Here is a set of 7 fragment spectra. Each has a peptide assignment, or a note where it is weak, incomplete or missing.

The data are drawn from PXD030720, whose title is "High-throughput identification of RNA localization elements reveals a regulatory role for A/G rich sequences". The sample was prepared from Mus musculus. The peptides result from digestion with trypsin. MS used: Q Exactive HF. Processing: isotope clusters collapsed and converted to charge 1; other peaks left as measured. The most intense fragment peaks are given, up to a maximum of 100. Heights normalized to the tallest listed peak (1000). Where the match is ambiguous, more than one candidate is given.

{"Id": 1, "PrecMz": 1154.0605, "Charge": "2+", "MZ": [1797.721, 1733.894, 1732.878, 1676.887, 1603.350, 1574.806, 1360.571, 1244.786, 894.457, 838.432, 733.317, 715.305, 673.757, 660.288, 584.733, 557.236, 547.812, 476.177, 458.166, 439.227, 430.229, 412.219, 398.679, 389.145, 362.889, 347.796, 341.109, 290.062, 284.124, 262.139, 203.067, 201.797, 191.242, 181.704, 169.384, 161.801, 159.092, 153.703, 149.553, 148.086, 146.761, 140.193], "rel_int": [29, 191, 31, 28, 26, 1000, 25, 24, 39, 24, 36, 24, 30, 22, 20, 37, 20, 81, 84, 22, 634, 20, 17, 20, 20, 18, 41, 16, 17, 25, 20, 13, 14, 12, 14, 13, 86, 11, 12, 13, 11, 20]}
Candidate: SDWSVGTPGGVQEITYTVPADK - fairly confident
Theoretical neutral mass: 2306.1067 Da; Backbone bonds with an ion: 9 of 21; From protein: Far upstream element (FUSE) binding protein 3 (Fubp3, Q3TIX6); Location: 344-365; Protein's organism: Mus musculus; Precursor neutral mass: 2306.106 Da
Identified fragments:
262.14  y2+
430.23  y4+
894.46  y8+
1574.81  y15+
838.43  y16++
1732.88  y17+
203.07  b2+
389.15  b3+
476.18  b4+
733.32  b7+
412.22  y4-H2O+
458.17  b4-H2O+
557.24  b5-H2O+
715.31  b7-H2O+
284.12  internal PAD
439.23  internal PGGVQ
159.09  imm W

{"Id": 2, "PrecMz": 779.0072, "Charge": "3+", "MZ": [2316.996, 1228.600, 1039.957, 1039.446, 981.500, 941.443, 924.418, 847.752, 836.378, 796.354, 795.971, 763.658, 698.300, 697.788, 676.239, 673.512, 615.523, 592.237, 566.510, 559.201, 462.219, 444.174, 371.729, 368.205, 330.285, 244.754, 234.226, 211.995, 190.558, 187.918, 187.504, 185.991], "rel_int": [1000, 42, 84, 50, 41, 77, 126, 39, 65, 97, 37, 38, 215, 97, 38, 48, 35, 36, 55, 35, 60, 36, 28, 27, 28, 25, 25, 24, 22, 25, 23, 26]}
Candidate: QESSRPGAQPSSGDDWDTSEAK - tentative
Precursor neutral mass: 2334.000 Da
Identified fragments:
836.38  y7+
697.79  y13++
1039.45  y20++
941.44  b9+
796.35  b8-NH3+
924.42  b9-NH3+
462.22  b9-H2O++
444.17  internal PSSGD
559.20  internal PSSGDD
1039.96  y20++ 13C

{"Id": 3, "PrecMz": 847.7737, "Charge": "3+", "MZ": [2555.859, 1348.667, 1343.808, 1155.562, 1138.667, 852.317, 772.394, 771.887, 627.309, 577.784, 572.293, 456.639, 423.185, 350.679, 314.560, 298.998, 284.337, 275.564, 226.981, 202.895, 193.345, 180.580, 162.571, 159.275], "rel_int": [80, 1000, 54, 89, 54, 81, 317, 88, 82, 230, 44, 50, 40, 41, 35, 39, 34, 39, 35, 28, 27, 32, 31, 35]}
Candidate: SLEEILNSIPPPPPPAMASEAGAPR - tentative
Precursor neutral mass: 2540.299 Da
Identified fragments:
577.78  y12++
1348.67  y14+
771.89  y16++
572.29  b5+

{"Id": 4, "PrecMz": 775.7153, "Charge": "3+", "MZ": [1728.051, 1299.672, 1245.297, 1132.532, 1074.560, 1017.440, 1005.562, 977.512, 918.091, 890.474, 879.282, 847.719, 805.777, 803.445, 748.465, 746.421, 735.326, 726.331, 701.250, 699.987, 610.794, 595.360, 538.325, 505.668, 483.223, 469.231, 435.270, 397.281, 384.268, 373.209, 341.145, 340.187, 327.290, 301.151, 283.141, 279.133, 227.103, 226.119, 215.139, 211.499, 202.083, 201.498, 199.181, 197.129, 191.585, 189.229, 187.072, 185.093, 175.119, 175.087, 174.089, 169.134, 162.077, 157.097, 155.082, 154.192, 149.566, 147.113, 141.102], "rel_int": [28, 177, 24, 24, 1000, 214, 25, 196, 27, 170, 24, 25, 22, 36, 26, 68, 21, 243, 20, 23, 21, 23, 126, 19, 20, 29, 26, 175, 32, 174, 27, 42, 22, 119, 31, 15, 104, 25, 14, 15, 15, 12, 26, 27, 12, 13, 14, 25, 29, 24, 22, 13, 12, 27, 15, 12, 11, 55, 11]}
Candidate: NSVPELEAADPGAPSSGPVDLFR - fairly confident
Theoretical neutral mass: 2324.1285 Da; Backbone bonds with an ion: 10 of 22; From protein: Leukocyte receptor cluster member 1 homolog (Leng1, Q9DB98); Location: 58-80; Protein's organism: Mus musculus; Precursor neutral mass: 2324.124 Da
Identified fragments:
175.12  y1+
435.27  y3+
746.42  y6+
803.45  y7+
890.47  y8+
977.51  y9+
1074.56  y10+
1299.67  y13+
202.08  b2+
301.15  b3+
283.14  b3-H2O+
174.09  a2+
155.08  internal PG
157.10  internal PS-CO
169.13  internal VP-CO
185.09  internal PS
187.07  internal AD
197.13  internal VP
226.12  internal PGA
227.10  internal PE
340.19  internal PEL
341.15  internal ADPG
469.23  internal PELE

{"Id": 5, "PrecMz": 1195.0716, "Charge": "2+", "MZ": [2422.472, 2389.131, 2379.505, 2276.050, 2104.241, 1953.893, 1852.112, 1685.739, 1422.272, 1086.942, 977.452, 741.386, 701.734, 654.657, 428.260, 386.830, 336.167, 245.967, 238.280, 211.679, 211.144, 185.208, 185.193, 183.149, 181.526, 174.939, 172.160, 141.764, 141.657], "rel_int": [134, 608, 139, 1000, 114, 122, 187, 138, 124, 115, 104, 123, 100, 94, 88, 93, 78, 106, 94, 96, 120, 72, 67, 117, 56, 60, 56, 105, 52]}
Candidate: LPPEPGLPDSYGFDYPTDVGPR - tentative
Precursor neutral mass: 2388.129 Da
Identified fragments:
428.26  y4+
741.39  y7+
1685.74  y15+
2276.05  y21+
211.14  b2+
183.15  a2+
2389.13  p+

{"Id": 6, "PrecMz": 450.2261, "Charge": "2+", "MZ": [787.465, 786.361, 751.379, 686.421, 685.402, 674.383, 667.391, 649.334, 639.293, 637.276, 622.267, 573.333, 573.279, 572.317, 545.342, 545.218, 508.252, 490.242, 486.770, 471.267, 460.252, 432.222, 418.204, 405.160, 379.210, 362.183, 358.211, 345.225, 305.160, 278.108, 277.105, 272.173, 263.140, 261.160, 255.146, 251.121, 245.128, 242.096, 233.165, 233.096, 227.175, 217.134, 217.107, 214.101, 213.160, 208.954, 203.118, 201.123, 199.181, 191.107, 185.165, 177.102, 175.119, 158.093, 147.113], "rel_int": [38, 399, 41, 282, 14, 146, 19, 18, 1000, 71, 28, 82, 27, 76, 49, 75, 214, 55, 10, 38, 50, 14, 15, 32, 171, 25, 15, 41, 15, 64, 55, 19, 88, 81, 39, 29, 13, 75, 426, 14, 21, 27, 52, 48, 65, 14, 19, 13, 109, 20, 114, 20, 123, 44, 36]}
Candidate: LFMEGFR - confident
Theoretical neutral mass: 898.4371 Da; Backbone bonds with an ion: 5 of 6; From protein: Protein lin-28 homolog B (Lin28b, Q45KJ6); Location: 67-73; Protein's organism: Mus musculus; Precursor neutral mass: 898.438 Da
Identified fragments:
175.12  y1+
379.21  y3+
508.25  y4+
639.29  y5+
786.36  y6+
261.16  b2+
158.09  y1-NH3+
305.16  y2-NH3+
362.18  y3-NH3+
490.24  y4-H2O+
622.27  y5-NH3+
233.17  a2+

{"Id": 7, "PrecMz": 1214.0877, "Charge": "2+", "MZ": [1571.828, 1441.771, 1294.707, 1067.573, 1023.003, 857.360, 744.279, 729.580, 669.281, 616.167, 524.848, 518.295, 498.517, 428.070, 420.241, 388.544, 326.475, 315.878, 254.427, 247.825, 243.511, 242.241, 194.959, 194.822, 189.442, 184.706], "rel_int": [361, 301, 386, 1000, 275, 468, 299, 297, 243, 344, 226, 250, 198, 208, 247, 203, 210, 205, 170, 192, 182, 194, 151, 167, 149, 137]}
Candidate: DDQEQQLEFGAVYTATITEIR - fairly confident
Theoretical neutral mass: 2426.1601 Da; Backbone bonds with an ion: 6 of 20; From protein: Polyribonucleotide nucleotidyltransferase 1, mitochondrial (Pnpt1, Q8K1R3); Location: 670-690; Protein's organism: Mus musculus; Precursor neutral mass: 2426.161 Da
Identified fragments:
518.30  y4+
1067.57  y9+
1294.71  y12+
1441.77  y13+
744.28  b6+
857.36  b7+